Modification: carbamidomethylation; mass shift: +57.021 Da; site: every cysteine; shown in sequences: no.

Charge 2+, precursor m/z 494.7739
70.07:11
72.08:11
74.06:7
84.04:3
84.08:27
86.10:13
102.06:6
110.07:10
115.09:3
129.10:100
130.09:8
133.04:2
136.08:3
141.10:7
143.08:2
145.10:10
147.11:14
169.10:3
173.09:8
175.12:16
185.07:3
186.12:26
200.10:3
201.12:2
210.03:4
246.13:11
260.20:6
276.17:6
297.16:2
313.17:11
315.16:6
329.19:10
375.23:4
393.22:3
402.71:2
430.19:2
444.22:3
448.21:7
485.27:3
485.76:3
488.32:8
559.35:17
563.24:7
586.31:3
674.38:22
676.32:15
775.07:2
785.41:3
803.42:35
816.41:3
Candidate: GKEDALVTR, almost certain
Formula: C41H73N13O15
Share of listed intensity explained: 44%
Backbone bonds with an ion: 7 of 8
Protein match: rRNA 2'-O-methyltransferase fibrillarin (Fib, Q9W1V3)
Protein positions: 126-134
Assigned peaks: imm. V (72.08), imm. T (74.06), imm. E-H2O (84.04), imm. K-NH3 (84.08), imm. L/I (86.10), imm. E (102.06), b2-NH3 (169.10), y1 (175.12), b2 (186.12), y2 (276.17), b3-H2O (297.16), b3 (315.16), y3 (375.23), b4 (430.19), y4 (488.32), y5 (559.35), y6 (674.38), y7-H2O (785.41), y7 (803.42)

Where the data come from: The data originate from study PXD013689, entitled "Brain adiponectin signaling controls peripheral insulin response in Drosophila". Material from Drosophila melanogaster was analysed. Recorded for this sample: material: whole larvae lysate; extract: anti-Myc immunoprecipitation. Cleaved with trypsin. Acquisition instrument: Q Exactive.